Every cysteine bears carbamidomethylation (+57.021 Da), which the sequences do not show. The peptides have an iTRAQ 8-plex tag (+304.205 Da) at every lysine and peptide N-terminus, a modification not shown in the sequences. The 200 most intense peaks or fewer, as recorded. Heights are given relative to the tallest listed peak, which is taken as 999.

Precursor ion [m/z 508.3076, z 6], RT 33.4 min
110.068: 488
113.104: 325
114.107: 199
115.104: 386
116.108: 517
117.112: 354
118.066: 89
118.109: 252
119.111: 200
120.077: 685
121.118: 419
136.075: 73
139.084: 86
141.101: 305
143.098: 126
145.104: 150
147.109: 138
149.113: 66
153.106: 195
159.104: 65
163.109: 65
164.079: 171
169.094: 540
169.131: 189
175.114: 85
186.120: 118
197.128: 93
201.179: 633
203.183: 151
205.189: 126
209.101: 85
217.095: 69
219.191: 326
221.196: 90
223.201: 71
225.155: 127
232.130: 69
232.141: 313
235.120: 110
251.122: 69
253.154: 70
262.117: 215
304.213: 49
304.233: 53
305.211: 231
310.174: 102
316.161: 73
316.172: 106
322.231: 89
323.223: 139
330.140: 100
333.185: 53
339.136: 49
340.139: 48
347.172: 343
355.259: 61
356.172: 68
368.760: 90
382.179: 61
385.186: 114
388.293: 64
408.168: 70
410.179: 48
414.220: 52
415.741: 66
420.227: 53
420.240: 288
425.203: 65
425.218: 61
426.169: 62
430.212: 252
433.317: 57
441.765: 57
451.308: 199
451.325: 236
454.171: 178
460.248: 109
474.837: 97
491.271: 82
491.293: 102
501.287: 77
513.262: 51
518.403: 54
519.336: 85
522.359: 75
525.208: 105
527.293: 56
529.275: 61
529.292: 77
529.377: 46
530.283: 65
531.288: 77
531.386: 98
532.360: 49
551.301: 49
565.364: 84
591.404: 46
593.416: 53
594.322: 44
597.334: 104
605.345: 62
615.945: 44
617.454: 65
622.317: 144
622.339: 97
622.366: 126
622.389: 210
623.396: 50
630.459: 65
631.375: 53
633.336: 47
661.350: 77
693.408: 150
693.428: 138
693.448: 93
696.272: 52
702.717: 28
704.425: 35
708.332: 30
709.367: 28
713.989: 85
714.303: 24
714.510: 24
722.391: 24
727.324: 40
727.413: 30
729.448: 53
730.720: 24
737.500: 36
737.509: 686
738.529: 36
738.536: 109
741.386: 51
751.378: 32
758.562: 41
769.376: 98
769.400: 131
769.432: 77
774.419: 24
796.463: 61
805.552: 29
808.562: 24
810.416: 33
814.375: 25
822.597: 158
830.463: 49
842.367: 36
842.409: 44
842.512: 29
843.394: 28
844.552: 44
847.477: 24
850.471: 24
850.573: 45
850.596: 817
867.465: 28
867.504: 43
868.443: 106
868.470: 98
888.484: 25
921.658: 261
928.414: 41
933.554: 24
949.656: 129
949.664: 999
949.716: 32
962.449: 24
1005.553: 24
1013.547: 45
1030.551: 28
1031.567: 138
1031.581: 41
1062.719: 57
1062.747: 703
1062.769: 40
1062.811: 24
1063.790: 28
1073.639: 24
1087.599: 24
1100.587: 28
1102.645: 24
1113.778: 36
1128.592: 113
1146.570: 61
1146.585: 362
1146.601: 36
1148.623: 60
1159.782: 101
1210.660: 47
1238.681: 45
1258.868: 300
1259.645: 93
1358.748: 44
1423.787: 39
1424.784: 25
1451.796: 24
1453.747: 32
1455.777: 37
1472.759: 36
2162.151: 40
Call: KLVLPVPAFNVINGGSHAGNK - 99%
PTMs: only the fixed ones
Elemental formula: C118[13C]21H230N37[15N]3O35
Theoretical neutral mass: 3043.8063 Da
Error: -1.4 ppm
Matched intensity: 37%
Backbone bonds with an ion: 16 of 20
Measured neutral mass: 3043.802 Da
Stretches of unproven order: P7-A8, I12-N13, G14-S16
Identified fragments: 949.664 b(3), 850.596 b(2), 1062.747 b(4), 737.509 b(1), 116.108 tag reporter, 121.118 tag reporter, 115.104 tag reporter, 117.112 tag reporter, 113.104 tag reporter, 1258.868 b(6), 921.658 a(3), 430.212 int PAFN, 118.109 tag reporter, 451.325 y(1), 305.211 whole tag, 622.389 y(3), 119.111 tag reporter, 114.107 tag reporter, 822.597 a(2), 1031.567 y(8), 693.428 y(4), 1128.592 y(9)-NH3, 1159.782 b(5), 713.989 b(8)++, 565.364 y(2), 491.271 y(12)+++, 415.741 y(5)++, 605.345 y(3)-NH3, 529.275 int PAFNV, 420.227 y(10)+++, 623.396 y(3) 13C, 1013.547 y(8)-H2O, 844.552 b(10)++

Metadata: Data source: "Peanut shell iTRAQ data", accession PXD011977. The material is from Arachis hypogaea. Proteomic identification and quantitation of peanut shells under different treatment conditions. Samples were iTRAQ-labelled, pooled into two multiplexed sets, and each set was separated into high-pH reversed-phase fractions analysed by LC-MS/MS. Conditions of this sample: run type: fraction series; material: shell; extract: high-pH reversed-phase peptide fraction; itraq channels: mixed treatment conditions. Digestion was done with trypsin. Source instrument: TripleTOF 5600.